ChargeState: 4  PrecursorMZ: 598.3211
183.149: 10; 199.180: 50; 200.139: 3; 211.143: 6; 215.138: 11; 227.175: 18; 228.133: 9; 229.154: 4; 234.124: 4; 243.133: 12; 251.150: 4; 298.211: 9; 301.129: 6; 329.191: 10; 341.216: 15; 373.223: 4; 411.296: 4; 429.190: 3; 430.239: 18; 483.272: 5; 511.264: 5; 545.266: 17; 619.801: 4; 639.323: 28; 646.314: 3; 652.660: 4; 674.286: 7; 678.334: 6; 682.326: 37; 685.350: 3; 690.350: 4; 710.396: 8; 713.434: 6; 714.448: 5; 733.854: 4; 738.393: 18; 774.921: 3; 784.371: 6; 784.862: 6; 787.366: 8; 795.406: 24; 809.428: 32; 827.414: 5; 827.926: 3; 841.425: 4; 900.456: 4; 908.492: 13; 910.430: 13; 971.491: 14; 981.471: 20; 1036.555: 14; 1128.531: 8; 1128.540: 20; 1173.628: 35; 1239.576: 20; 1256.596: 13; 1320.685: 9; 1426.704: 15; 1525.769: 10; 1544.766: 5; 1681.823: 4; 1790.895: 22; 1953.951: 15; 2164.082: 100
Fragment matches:
- 329.19: y(3)
- 430.24: y(4)
- 545.27: y(5)
- 682.33: y(6)
- 795.41: y(7)
- 910.43: y(8)
- 981.47: y(9)
- 1128.54: y(10)
- 1256.60: y(11)
- 678.33: y(12)++
- 1426.70: y(13)
- 1525.77: y(14)
- 827.41: y(15)++
- 1790.90: y(16)
- 1953.95: y(17)
- 2164.08: y(19)
- 227.18: b(2)
- 1239.58: y(11)-NH3
- 619.80: y(11)-H2O++
- 199.18: a(2)
- 183.15: internal IP-CO
- 200.14: internal QV-CO
- 211.14: internal IP
- 228.13: internal QV
- 251.15: internal LH
- 301.13: internal YH
- 429.19: internal YHQ
- 511.26: internal PIYH
- 639.32: internal PIYHQ
- 738.39: internal PIYHQV
ID: LIPIYHQVAVQFADLHDTPGR (high)
Mods: none
Chemical formula: C110H168N30O30
Precursor mass error: +0.4 ppm
Matched intensity: 65%
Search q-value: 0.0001
Termini: one end was not made by the enzyme
Residues whose order the peaks leave open: P3-I4, P19-R21

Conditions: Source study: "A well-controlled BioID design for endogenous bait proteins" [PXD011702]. The origin of the sample is Homo sapiens. Conditions of this sample: strain: HCT116; material: cells; treatment: doxorubicin and biotin; dose: doxorubicin 1 µM; biotin 50 µM; time: 24 h; medium: McCoy's 5A with dialyzed FBS; extract: streptavidin enrichment of biotinylated proteins. Peptides were generated by digestion with trypsin. Data acquired on Q Exactive. Peaks come from MaxQuant's processed lists, in which most multiply charged fragments are given as 1+.